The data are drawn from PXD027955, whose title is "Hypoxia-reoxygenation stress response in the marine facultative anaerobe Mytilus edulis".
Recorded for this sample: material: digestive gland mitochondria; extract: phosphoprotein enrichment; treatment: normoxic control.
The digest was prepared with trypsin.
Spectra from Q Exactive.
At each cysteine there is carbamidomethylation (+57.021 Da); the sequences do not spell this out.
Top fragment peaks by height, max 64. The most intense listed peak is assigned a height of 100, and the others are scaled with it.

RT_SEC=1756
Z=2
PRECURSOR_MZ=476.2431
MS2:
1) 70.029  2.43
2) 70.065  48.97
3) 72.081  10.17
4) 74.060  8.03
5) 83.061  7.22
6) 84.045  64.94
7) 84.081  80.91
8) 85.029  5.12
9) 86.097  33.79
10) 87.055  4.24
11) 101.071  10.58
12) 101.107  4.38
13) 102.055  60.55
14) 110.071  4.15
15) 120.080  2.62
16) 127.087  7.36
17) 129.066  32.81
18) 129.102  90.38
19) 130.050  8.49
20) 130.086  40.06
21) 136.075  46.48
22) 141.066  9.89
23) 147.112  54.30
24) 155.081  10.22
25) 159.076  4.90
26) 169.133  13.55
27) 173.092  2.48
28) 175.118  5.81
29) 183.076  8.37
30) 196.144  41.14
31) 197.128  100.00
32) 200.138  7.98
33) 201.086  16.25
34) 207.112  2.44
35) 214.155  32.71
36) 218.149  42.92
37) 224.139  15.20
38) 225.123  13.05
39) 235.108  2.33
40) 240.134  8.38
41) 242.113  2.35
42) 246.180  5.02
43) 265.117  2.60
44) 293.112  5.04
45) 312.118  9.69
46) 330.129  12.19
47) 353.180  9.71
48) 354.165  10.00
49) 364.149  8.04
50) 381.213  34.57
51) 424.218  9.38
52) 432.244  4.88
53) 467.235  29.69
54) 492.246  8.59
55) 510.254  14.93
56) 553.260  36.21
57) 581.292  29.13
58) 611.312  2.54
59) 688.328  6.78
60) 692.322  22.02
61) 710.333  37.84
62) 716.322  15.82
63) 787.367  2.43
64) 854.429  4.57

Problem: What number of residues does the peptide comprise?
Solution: 8 residues in total.

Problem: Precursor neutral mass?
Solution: Taking the proton mass 1.00728 off the m/z and then multiplying by 2 gives 950.472 Da.

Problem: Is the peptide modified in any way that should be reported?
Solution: The answer is no.

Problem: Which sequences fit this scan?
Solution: QLEAESFK (confidence 0.99)

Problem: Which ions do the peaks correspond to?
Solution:
imm E-18	84.045
imm K-17	84.081
imm L/I	86.097
a1	101.071
imm K	101.107
imm E	102.055
imm F	120.080
y1-18	129.102
y1-17	130.086
y1	147.112
a2	214.155
b2-18	224.139
b2-17	225.123
internal-EAE-18	312.118
internal-EAE	330.129
b3-18	353.180
b3-17	354.165
internal-ESF	364.149
y3	381.213
b4-18	424.218
prec-18(2+)	467.235
y4-18	492.246
y4	510.254
b5-18	553.260
y5	581.292
y6-18	692.322
y6	710.333
b7-18	787.367

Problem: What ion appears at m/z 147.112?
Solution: The m/z 147.112 peak is y1, meaning the last residue (K), charge 1+.

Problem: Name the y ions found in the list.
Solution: y1, y3, y4, y5 and y6.